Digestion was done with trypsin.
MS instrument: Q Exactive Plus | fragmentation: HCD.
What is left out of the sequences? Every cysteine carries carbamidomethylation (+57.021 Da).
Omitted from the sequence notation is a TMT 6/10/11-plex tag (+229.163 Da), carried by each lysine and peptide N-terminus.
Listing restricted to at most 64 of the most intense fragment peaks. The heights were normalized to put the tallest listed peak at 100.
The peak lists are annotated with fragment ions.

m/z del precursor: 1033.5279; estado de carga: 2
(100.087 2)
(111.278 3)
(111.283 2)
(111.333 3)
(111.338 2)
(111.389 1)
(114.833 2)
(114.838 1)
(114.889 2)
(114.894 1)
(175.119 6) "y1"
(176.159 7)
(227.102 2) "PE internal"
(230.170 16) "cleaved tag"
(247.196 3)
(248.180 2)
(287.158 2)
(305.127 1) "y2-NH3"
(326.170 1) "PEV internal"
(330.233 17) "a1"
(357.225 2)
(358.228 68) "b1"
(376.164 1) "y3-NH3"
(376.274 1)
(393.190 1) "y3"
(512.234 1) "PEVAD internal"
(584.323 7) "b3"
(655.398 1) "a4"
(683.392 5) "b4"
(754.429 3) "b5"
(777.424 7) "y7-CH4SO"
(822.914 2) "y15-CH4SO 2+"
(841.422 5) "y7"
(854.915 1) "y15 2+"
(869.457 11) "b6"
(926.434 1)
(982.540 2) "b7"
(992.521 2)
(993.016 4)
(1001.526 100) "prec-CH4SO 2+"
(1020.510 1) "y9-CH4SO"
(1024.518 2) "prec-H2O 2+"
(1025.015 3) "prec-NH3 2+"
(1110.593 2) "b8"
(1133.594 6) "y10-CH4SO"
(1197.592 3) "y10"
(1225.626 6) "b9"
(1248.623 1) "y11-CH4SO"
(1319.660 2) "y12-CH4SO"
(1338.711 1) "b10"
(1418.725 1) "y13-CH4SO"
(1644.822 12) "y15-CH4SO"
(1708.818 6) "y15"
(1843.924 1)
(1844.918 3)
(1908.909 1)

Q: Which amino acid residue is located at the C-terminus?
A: The residue is arginine (R).

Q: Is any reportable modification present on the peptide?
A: Affirmative: oxidation on M15.

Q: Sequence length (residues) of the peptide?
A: Residues: 16.

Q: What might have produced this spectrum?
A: QPEVADLQDLTAYAM(ox)R - almost certain, 99%

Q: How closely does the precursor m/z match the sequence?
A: With a calculated m/z of 1033.5249, the error comes to +2.9 ppm.

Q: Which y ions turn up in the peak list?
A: y1, y3, y7, y10 and y15.